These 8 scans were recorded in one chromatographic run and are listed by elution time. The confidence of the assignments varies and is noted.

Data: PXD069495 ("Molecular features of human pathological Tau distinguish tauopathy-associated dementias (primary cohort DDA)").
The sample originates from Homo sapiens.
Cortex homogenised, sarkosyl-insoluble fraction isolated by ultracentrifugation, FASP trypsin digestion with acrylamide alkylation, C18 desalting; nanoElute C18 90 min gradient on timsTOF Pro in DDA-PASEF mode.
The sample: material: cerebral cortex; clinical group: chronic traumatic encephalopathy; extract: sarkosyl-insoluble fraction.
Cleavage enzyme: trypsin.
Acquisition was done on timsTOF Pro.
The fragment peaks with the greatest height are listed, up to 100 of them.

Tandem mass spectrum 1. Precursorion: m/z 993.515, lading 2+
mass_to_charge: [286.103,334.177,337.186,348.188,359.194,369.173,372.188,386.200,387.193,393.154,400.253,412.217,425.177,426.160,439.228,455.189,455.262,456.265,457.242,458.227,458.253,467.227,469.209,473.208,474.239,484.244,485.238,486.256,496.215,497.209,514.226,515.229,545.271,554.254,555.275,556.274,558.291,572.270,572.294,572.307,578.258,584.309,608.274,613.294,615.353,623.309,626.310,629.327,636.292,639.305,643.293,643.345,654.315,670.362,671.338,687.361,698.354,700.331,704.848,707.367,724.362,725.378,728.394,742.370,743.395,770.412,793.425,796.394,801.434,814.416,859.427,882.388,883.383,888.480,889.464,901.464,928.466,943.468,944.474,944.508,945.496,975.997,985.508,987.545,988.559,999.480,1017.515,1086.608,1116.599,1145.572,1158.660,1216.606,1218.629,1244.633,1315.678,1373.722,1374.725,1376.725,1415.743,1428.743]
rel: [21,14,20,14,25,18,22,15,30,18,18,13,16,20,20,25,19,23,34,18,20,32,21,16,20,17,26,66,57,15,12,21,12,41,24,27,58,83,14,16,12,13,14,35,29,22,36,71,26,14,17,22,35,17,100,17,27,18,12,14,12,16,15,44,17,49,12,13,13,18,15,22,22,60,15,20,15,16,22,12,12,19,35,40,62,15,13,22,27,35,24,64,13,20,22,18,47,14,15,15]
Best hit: unassigned

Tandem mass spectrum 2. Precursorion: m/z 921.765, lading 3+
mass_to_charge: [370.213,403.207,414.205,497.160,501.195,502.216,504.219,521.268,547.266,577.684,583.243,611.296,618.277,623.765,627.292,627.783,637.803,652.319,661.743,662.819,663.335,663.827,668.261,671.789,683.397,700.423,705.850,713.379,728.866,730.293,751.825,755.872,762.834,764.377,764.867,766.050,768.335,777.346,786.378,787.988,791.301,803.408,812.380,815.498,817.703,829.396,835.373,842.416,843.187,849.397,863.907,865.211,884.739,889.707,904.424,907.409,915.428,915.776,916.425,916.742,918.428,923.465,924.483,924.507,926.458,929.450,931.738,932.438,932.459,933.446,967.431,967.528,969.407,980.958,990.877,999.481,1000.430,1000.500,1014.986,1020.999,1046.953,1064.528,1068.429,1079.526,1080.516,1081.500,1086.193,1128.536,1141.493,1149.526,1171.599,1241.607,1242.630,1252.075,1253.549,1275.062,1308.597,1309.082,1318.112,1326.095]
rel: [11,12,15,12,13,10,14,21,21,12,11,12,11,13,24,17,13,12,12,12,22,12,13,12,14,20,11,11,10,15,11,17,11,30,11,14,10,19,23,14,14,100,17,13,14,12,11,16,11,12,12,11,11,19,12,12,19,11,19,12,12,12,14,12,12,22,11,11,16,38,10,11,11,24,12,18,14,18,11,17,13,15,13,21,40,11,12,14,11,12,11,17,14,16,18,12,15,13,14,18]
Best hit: AYHEQLSVAEITN[-17.0265]AC[+71.0371]FEPANQM[+15.9949]VK (outside chance, 30%)
Fragment assignments:
521.27 → y4
803.41 → y7
932.46 → y8
1079.53 → y9
1253.55 → y10
627.29 → y10²⁺
918.43 → y16²⁺
829.40 → b7
999.48 → b9
1128.54 → b10
1241.61 → b11
755.87 → b14²⁺
916.43 → b16²⁺
980.96 → b17²⁺
1309.08 → b23²⁺
786.38 → y7-NH3
915.43 → y8-NH3
618.28 → y10-H2O²⁺
662.82 → b12-H2O²⁺
663.34 → b12-NH3²⁺
907.41 → b16-H2O²⁺
915.78 → p-H2O³⁺

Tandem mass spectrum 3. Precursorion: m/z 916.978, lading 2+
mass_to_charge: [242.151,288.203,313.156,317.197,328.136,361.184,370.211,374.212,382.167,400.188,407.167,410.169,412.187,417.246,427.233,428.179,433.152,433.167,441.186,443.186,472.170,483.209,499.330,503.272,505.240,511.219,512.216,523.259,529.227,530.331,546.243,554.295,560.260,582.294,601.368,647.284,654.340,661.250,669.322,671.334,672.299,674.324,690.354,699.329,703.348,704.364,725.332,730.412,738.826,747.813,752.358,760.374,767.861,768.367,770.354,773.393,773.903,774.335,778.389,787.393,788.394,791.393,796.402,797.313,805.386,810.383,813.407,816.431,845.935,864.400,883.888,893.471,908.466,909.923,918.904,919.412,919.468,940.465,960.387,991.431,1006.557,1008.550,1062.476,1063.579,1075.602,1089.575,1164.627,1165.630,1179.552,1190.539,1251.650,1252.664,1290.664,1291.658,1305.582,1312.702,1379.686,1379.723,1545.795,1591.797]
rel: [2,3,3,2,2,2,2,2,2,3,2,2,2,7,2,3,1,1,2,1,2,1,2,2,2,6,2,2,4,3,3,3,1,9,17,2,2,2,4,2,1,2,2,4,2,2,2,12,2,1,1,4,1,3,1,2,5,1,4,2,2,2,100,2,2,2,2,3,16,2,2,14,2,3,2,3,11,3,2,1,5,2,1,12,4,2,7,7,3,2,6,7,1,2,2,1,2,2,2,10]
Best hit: AAVPS[+27.9949]GASTGIYEALELR (probable, 85%)
Modifications: formylation on S5
Intensity explained: 62%
Bonds covered: 13 of 17
Fragment assignments:
288.20 → y2
417.25 → y3
530.33 → y4
601.37 → y5
730.41 → y6
893.47 → y7
1006.56 → y8
1063.58 → y9
1164.63 → y10
1251.65 → y11
1379.72 → y13
690.35 → y13²⁺
1591.80 → y15
796.40 → y15²⁺
845.94 → y16²⁺
242.15 → b3
582.29 → b7
669.32 → b8
940.47 → b11
787.39 → y15-H2O²⁺
752.36 → b9-H2O
554.30 → a7
908.47 → p-NH3²⁺
428.18 → internal PS[+27.9949]GAS
529.23 → internal PS[+27.9949]GAST
1165.63 → y10 M+1
1252.66 → y11 M+1

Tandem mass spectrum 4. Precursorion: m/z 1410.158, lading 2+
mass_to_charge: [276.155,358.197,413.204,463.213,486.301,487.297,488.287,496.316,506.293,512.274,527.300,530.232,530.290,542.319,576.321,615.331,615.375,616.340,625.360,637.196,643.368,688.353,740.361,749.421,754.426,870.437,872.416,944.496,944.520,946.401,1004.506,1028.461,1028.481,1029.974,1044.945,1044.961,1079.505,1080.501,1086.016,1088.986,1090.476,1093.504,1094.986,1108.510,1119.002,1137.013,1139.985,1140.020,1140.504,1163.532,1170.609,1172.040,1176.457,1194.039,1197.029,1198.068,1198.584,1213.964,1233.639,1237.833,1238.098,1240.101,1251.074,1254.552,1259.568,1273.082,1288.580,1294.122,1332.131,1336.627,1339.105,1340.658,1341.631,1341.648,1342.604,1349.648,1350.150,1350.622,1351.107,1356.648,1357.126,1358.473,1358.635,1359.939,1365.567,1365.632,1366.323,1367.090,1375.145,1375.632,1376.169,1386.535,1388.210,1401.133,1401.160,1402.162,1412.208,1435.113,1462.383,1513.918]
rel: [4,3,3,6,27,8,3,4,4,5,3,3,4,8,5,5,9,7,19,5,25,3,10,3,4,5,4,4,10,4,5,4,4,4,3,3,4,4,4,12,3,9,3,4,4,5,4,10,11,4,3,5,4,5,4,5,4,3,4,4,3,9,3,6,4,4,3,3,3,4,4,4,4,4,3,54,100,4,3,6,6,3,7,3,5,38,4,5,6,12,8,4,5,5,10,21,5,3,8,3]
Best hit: LTVIDTP[+15.9949]GFGDQINNENC[+71.0371]WEPIEK (outside chance, 30%); LTVIDTPGFGDQINNENC[+71.0371]W[+15.9949]EPIEK (outside chance, 5%)
Fragment assignments for the leading candidate:
276.16 → y2
486.30 → y4
615.33 → y5
1088.99 → y18²⁺
1197.03 → y20²⁺
542.32 → b5
643.37 → b6
625.36 → b6-H2O
1356.65 → b13-NH3
615.38 → a6
1401.16 → p-H2O²⁺

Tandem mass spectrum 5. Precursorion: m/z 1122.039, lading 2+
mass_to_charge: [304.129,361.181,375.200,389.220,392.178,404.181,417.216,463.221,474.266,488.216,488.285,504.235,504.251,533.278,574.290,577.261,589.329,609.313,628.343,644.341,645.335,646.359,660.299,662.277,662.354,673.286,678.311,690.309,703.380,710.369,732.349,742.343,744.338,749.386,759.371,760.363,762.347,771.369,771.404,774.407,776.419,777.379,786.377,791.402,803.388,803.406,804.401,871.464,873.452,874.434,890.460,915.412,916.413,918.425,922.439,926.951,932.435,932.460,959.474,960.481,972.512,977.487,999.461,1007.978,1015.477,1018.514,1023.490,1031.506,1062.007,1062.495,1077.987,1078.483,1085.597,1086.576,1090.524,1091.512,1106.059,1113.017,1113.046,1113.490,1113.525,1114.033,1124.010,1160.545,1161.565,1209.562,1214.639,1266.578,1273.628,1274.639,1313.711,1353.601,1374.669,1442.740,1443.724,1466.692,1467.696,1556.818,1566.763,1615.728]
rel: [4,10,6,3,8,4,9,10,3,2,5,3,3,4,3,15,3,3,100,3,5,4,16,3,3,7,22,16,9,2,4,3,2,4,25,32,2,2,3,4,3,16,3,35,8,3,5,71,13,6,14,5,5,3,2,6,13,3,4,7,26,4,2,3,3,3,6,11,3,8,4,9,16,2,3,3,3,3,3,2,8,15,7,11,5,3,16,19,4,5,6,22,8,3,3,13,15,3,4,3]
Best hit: DLYANTVLSGGT[+27.9949]TMYPGIADR (probable, 85%)
Modifications: formylation on T12
Intensity explained: 51%
Bonds covered: 15 of 20
Fragment assignments:
361.18 → y3
474.27 → y4
628.34 → y6
791.40 → y7
922.44 → y8
1023.49 → y9
1209.56 → y11
1266.58 → y12
1353.60 → y13
1466.69 → y14
1007.98 → y19²⁺
392.18 → b3
463.22 → b4
577.26 → b5
678.31 → b6
777.38 → b7
890.46 → b8
977.49 → b9
1615.73 → b15
999.46 → y19-NH3²⁺
660.30 → b6-H2O
759.37 → b7-H2O
760.36 → b7-NH3
873.45 → b8-NH3
959.47 → b9-H2O
960.48 → b9-NH3
749.39 → a7
1113.02 → p-H2O²⁺
1113.53 → p-NH3²⁺
1114.03 → p-NH3²⁺ M+1
1467.70 → y14 M+1

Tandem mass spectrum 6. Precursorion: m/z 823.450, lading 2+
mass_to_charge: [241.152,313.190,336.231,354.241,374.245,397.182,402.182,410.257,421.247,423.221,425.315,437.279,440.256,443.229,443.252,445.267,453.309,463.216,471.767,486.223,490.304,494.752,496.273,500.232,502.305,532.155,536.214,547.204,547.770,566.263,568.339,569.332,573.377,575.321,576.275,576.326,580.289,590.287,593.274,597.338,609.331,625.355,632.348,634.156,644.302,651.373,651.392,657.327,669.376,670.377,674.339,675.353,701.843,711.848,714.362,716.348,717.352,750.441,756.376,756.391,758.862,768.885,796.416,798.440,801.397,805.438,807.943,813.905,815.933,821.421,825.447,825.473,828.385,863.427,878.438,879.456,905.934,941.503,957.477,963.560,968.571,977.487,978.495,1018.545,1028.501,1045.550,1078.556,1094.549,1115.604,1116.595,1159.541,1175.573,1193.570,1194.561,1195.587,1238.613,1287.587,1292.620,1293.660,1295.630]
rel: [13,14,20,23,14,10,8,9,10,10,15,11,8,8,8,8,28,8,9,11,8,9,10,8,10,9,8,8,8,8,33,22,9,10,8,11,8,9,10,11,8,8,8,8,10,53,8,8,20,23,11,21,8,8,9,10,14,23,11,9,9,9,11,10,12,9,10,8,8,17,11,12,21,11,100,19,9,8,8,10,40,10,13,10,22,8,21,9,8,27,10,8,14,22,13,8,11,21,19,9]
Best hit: [+26.0157]-LTIVDTVGFGDQINK (probable, 90%)
Modifications: an acetaldehyde adduct on the N-terminus
Intensity explained: 33%
Bonds covered: 10 of 14
Protein's organism: Homo sapiens
Fragment assignments:
374.25 → y3
502.31 → y4
674.34 → y6
821.42 → y7
878.44 → y8
977.49 → y9
1078.56 → y10
1193.57 → y11
241.15 → b2
354.24 → b3
453.31 → b4
568.34 → b5
669.38 → b6
825.47 → b8
657.33 → y6-NH3
1175.57 → y11-H2O
336.23 → b3-H2O
651.37 → b6-H2O
750.44 → b7-H2O
425.32 → a4

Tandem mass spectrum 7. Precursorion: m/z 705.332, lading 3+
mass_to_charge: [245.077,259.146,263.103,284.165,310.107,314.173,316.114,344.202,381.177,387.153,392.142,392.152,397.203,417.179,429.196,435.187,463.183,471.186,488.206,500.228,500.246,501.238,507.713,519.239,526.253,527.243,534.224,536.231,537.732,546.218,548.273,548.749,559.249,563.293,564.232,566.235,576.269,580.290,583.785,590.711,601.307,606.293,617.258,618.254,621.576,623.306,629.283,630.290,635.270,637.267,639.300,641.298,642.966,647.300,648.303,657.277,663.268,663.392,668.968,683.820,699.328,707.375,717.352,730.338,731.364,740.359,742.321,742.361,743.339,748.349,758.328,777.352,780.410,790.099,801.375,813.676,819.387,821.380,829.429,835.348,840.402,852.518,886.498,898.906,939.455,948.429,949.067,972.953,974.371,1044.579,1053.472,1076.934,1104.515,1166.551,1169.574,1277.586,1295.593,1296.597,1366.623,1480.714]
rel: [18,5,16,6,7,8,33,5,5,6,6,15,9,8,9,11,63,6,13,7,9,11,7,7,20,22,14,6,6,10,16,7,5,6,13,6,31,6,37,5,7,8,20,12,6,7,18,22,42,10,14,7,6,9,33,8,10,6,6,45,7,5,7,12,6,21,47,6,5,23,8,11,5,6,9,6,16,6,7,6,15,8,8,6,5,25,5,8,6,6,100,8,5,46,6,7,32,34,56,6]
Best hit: TAFDEAIAELDT[-18.0106]LSEESYK (uncertain, 55%); TAFDEAIAELD[-18.0106]TLSEESYK (outside chance, 35%)
Protein's organism: Homo sapiens
Fragment assignments for the leading candidate:
397.20 → y3
526.25 → y4
742.32 → y6
1053.47 → y9
527.24 → y9²⁺
1166.55 → y10
583.79 → y10²⁺
1295.59 → y11
648.30 → y11²⁺
1366.62 → y12
683.82 → y12²⁺
740.36 → y13²⁺
840.40 → y15²⁺
435.19 → b4
564.23 → b5
635.27 → b6
748.35 → b7
819.39 → b8
948.43 → b9
1277.59 → y11-H2O
639.30 → y11-H2O²⁺
731.36 → y13-H2O²⁺
417.18 → b4-H2O
546.22 → b5-H2O
617.26 → b6-H2O
730.34 → b7-H2O
801.38 → b8-H2O
536.23 → a5
699.33 → p-H2O³⁺
245.08 → internal DE
263.10 → internal FD
314.17 → internal EAI
316.11 → internal DEA
392.14 → internal FDE
429.20 → internal DEAI
463.18 → internal AFDE
1296.60 → y11 M+1

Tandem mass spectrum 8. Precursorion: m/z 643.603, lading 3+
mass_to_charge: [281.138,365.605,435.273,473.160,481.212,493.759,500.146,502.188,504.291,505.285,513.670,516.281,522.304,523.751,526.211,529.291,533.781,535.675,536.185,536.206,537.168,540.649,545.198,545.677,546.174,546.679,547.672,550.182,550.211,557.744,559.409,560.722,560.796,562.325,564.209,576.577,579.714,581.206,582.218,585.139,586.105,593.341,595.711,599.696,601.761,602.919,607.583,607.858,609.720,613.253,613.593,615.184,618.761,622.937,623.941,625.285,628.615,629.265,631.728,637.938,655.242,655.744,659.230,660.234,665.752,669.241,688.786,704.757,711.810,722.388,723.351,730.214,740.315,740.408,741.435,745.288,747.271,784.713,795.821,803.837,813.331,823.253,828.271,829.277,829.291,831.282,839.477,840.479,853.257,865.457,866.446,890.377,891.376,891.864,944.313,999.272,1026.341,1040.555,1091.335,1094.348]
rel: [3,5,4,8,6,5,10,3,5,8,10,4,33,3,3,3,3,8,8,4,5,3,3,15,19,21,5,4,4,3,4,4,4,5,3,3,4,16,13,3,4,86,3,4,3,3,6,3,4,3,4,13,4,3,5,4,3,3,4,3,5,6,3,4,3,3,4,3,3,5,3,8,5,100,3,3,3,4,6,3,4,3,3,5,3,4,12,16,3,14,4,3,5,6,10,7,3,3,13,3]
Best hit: FGVEQDVDM[+15.9949]VFASFIR plus an iron(III) ion in place of three protons (+52.911 Da), site not determined (probable, 90%)
Protein's organism: Homo sapiens
Fragment assignments:
435.27 → y3
522.30 → y4
593.34 → y5
740.41 → y6
839.48 → y7
493.76 → y8²⁺
813.33 → y13²⁺
891.38 → y15²⁺
828.27 → b7
504.29 → y4-H2O
505.29 → y4-NH3
722.39 → y6-H2O
1026.34 → b9-CH4SO
637.94 → p-NH3³⁺